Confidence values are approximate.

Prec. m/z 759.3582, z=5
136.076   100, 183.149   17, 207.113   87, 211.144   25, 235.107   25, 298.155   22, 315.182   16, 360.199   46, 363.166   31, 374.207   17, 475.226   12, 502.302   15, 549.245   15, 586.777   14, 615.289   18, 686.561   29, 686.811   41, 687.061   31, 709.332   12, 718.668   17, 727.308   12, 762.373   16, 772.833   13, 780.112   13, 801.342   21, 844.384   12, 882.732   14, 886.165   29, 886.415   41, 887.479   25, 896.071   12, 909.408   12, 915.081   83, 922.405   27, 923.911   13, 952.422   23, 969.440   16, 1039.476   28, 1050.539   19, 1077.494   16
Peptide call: AYQWKPLYPDDYVHISSKPC[+57.0215]DLH[+57.0215]C[+57.0215]STVDGQR
Confidence in the match: 0.25
Also possible: AYQWKPLYPDDYVH[+57.0215]ISSKPC[+57.0215]DLHC[+57.0215]STVDGQR - 0.20; AYQWKPLYPDDYVHISSK[+57.0215]PC[+57.0215]DLHC[+57.0215]STVDGQR - 0.20; AYQWKPLYPDDYVHISSKPC[+57.0215]D[+57.0215]LHC[+57.0215]STVDGQR - 0.05; anything else - 0.30
The site of the modification is ambiguous.
Fragment assignments under the best match:
136.076   100 "imm Y", 183.149   17 "internal PL-28", 207.113   87 "a2", 211.144   25 "internal PL", 235.107   25 "b2", 298.155   22 "unknown", 315.182   16 "internal WK", 360.199   46 "y3", 363.166   31 "b3", 374.207   17 "internal PLY", 475.226   12 "y4", 502.302   15 "internal KPLY", 549.245   15 "b4", 586.777   14 "unknown", 615.289   18 "y10^2", 686.561   29 "unknown", 686.811   41 "unknown", 687.061   31 "unknown", 709.332   12 "unknown", 718.668   17 "y18^3", 727.308   12 "internal PDDYVH", 762.373   16 "y7", 772.833   13 "unknown", 780.112   13 "unknown", 801.342   21 "y13^2", 844.384   12 "y21^3", 882.732   14 "y22^3", 886.165   29 "unknown", 886.415   41 "unknown", 887.479   25 "b7", 896.071   12 "unknown", 909.408   12 "unknown", 915.081   83 "y23^3", 922.405   27 "y8", 923.911   13 "unknown", 952.422   23 "y16^2", 969.440   16 "y24^3", 1039.476   28 "y26^3", 1050.539   19 "b8", 1077.494   16 "y18^2"

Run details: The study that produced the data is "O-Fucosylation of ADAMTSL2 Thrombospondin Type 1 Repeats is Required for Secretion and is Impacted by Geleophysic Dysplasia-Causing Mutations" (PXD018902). The sample under study is from Mus musculus. Sample details: strain: HEK293T (expression host); material: purified recombinant ADAMTSL2-Myc-6xHis protein. The sample was digested using trypsin. MS2 spectra: HCD, acquired on Q Exactive.